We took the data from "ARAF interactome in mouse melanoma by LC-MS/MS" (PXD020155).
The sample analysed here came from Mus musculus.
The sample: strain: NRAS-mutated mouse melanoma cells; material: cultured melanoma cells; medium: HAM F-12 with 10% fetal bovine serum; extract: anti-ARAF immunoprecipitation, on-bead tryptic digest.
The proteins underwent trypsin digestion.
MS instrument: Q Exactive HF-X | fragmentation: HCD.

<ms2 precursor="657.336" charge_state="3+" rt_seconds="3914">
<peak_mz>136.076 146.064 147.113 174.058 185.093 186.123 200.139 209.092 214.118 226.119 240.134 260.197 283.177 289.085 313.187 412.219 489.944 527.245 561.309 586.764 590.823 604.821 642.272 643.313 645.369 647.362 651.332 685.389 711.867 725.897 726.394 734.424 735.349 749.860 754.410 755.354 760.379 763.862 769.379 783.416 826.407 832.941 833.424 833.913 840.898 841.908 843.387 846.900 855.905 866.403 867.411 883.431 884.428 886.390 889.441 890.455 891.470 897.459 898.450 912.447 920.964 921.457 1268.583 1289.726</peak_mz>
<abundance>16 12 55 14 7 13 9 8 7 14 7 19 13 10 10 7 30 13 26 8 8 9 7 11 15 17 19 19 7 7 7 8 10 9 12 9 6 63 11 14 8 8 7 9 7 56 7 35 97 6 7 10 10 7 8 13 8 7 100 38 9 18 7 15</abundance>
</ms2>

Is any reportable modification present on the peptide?
Yes, it bears acetylation on the N-terminus.

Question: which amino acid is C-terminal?
Lysine, i.e. K.

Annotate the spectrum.
855.905 is b15^2 | 763.862 is b13^2 | 147.113 is y1 | 912.447 is b16^2 | 846.900 is b15-18^2 | 561.309 is y15^3 | 260.197 is y2 | 651.332 is precursor-18^3 | 685.389 is y7 | 174.058 is b1 | 783.416 is y14-17^2 | 890.455 is y16-17^2 | 146.064 is a1 | 643.313 is b10^2 | 289.085 is b2 | 735.349 is b12^2 | 755.354 is b13-17^2 | 586.764 is b9^2 | 832.941 is y15-17^2 | 412.219 is NLPS internal | 726.394 is y13-17^2 iso1 | 1268.583 is b10-17 | 185.093 is PS internal | 725.897 is y13-17^2

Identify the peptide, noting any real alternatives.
{"(ac)-MDVDGRWRNLPSGPSLK": "99%"}